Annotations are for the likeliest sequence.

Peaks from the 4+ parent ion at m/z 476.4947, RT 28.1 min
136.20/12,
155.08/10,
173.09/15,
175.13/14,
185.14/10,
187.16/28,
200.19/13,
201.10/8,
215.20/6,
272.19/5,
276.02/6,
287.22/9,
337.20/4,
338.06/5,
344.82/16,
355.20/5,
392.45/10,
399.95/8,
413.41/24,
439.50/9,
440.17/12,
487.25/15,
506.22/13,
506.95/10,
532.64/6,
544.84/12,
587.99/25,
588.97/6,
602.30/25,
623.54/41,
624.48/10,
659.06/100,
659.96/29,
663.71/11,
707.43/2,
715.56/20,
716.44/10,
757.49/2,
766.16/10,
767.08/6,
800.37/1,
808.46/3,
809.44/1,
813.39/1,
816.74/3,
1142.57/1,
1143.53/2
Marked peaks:
* 175.13 = y1 +R
* 344.82 = y6^2
* 413.41 = y7^2 +H
* 506.22 = y8^2 +W
* 338.06 = y8^3
* 587.99 = y9^2 +Y
* 392.45 = y9^3
* 623.54 = y10^2 +A
* 659.06 = y11^2 +A
* 715.56 = y12^2 +I
* 766.16 = y13^2 +T
* 816.74 = y14^2 +T
* 544.84 = y14^3
* 272.19 = b3 +EAA
* 187.16 = b4^2 +T
* 808.46 = y7-NH3
* 355.20 = b4-H2O
* 173.09 = a2
* 136.20 = imm Y
* 809.44 = y7-NH3 13C
Ranked matches: {"EAATTIAAYWHGTQARR": "99%"}
Mods: none
Elemental formula: C83H127N27O25
Calculated monoisotopic mass: 1901.9496 Da
Precursor mass error: +0.0 ppm
Share of listed intensity explained: 61%
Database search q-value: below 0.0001
Protein's organism: Mus musculus
Order not fixed by the main ion series: E1-A3, G12-R16

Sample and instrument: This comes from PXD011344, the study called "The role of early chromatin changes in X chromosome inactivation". Species of origin: Mus musculus. Sample conditions: strain: TX1072 female embryonic stem cell line or derived clone; material: embryonic stem cell nuclear extract; extract: anti-FLAG immunoprecipitation, on-bead digest. Protein cleavage by trypsin. Instrument used: Orbitrap Fusion. Fragmentation used: HCD. Fragment m/z values are accurate only to about 0.5.